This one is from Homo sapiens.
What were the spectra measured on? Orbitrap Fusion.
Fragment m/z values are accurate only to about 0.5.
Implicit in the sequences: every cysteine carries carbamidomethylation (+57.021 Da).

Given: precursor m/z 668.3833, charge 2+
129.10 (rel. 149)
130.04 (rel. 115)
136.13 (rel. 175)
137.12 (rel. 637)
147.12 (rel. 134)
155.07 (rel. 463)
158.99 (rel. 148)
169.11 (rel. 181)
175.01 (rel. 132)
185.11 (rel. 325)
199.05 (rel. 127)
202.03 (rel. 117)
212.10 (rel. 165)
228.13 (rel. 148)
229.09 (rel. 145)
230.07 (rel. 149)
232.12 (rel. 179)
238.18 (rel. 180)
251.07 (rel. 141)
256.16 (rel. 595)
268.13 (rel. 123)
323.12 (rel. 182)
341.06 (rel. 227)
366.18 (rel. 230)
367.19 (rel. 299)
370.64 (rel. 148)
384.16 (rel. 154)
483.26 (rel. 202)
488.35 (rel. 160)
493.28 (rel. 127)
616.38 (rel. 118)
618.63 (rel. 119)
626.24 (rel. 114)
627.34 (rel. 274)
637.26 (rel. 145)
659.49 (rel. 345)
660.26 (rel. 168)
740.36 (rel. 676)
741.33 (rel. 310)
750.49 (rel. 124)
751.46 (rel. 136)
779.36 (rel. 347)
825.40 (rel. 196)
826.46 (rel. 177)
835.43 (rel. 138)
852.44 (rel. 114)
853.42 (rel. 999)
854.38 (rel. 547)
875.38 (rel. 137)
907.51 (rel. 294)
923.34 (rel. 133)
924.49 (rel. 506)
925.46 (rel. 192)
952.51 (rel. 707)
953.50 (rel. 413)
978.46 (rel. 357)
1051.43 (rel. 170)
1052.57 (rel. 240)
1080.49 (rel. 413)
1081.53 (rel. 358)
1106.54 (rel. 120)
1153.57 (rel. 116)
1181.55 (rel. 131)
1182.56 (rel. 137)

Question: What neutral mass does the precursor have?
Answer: By the relation M = (m/z − 1.00728) × 2, M is 1334.752 Da.

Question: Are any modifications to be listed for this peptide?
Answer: Yes, report a heavy SILAC label on R2 and a heavy SILAC label on K11.

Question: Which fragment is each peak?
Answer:
* 137.12 = y1-H2O
* 155.07 = y1
* 238.18 = y2-H2O
* 251.07 = b2-NH3
* 256.16 = y2
* 268.13 = b2
* 366.18 = y3-H2O
* 367.19 = y3-NH3
* 384.16 = y3
* 483.26 = y4
* 627.34 = b5
* 659.49 = precursor-H2O^2
* 740.36 = b6
* 741.33 = b6 isotope
* 825.40 = a7
* 835.43 = b7-H2O
* 853.42 = b7
* 854.38 = b7 isotope
* 952.51 = b8
* 953.50 = b8 isotope
* 1052.57 = a9
* 1080.49 = b9
* 1081.53 = b9 isotope
* 1153.57 = a10
* 1181.55 = b10

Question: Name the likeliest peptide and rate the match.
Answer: TR[+10.0083]TEELIVQTK[+8.0142], firm, 99%

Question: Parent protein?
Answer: Neurolysin, mitochondrial (NLN, Q9BYT8), residues 59 to 69.

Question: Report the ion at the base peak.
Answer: The m/z 853.42 peak is b7, meaning the first 7 residues (TRTEELI), charge 1+.

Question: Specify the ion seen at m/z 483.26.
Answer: The peak at m/z 483.26 is assigned to y4, which represents the last 4 residues (VQTK), charge 1+.

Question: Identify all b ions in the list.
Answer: b2, b5, b6, b7, b8, b9 and b10.